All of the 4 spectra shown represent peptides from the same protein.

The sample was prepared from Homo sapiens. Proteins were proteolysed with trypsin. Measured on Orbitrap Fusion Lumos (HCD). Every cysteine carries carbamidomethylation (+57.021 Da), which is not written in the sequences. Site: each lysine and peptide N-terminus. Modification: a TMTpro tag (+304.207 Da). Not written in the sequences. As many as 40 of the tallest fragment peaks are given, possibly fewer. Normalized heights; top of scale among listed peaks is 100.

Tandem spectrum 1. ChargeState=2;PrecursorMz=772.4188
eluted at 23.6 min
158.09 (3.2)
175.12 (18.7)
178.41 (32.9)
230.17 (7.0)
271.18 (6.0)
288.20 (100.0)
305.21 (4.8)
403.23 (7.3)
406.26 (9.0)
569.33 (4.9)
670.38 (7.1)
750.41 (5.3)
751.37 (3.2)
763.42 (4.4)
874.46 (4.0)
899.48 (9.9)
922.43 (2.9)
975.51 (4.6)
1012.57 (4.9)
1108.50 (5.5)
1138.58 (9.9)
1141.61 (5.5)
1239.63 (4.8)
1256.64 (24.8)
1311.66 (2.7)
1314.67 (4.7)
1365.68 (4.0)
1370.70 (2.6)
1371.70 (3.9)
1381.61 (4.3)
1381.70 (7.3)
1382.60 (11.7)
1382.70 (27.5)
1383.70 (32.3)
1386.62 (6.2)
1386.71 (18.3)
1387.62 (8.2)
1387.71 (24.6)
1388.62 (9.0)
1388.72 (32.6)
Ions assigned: 158.09 = y1-NH3 | 175.12 = y1 | 271.18 = y2-NH3 | 288.20 = y2 | 305.21 = whole tag | 403.23 = y3 | 406.26 = b1 | 569.33 = b2 | 670.38 = b3 | 763.42 = parent-H2O++ | 874.46 = y7 | 899.48 = b5 | 975.51 = y8 | 1012.57 = b6 | 1138.58 = y9 | 1141.61 = b7 | 1256.64 = b8
Suggested sequence: TYTTQLEDLR
Chance of being right: 0.99

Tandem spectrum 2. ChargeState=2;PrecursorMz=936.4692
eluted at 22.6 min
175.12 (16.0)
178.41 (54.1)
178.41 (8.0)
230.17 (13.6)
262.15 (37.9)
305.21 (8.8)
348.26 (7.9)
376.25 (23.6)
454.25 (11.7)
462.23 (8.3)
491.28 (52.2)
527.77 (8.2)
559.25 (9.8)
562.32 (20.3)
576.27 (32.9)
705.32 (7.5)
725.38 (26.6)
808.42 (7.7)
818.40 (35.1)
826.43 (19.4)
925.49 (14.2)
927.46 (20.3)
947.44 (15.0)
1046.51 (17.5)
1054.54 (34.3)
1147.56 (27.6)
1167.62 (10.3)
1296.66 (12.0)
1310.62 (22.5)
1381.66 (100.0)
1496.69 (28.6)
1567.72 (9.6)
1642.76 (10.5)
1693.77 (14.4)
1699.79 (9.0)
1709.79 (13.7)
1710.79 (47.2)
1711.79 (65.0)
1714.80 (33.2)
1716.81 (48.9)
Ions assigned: 175.12 = y1 | 262.15 = y2 | 305.21 = whole tag | 348.26 = a1 | 376.25 = b1 | 462.23 = y4 | 491.28 = b2 | 559.25 = y5-NH3 | 562.32 = b3 | 576.27 = y5 | 705.32 = y6 | 725.38 = b4 | 808.42 = b5-H2O | 818.40 = y7 | 826.43 = b5 | 925.49 = b6 | 927.46 = parent-H2O++ | 947.44 = y8 | 1046.51 = y9 | 1054.54 = b7 | 1147.56 = y10 | 1167.62 = b8 | 1296.66 = b9 | 1310.62 = y11 | 1381.66 = y12 | 1496.69 = y13
Suggested sequence: ADAYTVELENAESR
Chance of being right: 0.99

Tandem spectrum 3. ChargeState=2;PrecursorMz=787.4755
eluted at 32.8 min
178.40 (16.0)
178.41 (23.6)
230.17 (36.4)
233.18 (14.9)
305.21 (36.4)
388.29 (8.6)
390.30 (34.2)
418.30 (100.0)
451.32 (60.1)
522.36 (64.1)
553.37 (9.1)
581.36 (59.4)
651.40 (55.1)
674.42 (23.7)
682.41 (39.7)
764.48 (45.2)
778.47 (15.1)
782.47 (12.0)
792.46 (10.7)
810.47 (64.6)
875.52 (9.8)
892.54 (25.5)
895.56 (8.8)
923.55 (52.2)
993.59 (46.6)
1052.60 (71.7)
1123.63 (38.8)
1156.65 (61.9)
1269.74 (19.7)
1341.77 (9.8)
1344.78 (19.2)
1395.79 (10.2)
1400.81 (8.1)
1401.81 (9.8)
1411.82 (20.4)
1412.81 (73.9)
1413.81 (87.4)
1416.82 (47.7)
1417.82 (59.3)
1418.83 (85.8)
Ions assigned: 305.21 = whole tag | 390.30 = a1 | 418.30 = b1 | 451.32 = y1 | 522.36 = y2 | 553.37 = a2 | 581.36 = b2 | 651.40 = y3 | 682.41 = b3 | 764.48 = y4 | 778.47 = parent-H2O++ | 782.47 = a4 | 792.46 = b4-H2O | 810.47 = b4 | 875.52 = y5-NH3 | 892.54 = y5 | 895.56 = a5 | 923.55 = b5 | 993.59 = y6 | 1052.60 = b6 | 1123.63 = b7 | 1156.65 = y7
Suggested sequence: LYTQLEAK
Chance of being right: 0.99

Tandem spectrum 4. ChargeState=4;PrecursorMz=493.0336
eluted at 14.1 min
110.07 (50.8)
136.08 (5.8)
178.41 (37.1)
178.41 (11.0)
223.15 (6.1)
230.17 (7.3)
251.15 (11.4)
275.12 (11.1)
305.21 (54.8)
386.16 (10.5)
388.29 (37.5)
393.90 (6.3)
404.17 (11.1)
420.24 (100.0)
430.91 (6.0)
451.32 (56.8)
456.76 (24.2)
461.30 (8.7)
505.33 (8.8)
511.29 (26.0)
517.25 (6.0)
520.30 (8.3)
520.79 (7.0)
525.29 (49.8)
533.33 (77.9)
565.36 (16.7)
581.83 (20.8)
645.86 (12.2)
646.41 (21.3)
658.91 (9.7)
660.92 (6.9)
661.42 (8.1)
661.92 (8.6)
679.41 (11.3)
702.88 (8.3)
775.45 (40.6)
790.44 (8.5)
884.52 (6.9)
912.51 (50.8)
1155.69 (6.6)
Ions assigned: 110.07 = immonium H | 223.15 = internal HL-CO | 251.15 = internal HL | 275.12 = internal HH | 305.21 = whole tag | 386.16 = internal EHH-H2O | 404.17 = internal EHH | 420.24 = b1 | 430.91 = b8+++ | 451.32 = y1 | 456.76 = b5++ | 505.33 = a2 | 517.25 = internal LEHH | 520.79 = y6-NH3++ | 525.29 = b6++ | 533.33 = b2 | 565.36 = y2 | 581.83 = b7++ | 645.86 = b8++ | 646.41 = b3 | 679.41 = y3 | 702.88 = b9++ | 775.45 = b4 | 790.44 = y4-NH3 | 884.52 = a5 | 912.51 = b5
Suggested sequence: DILEHHLQNNK
Chance of being right: 0.99

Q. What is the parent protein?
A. Nesprin-2 (SYNE2, Q8WXH0).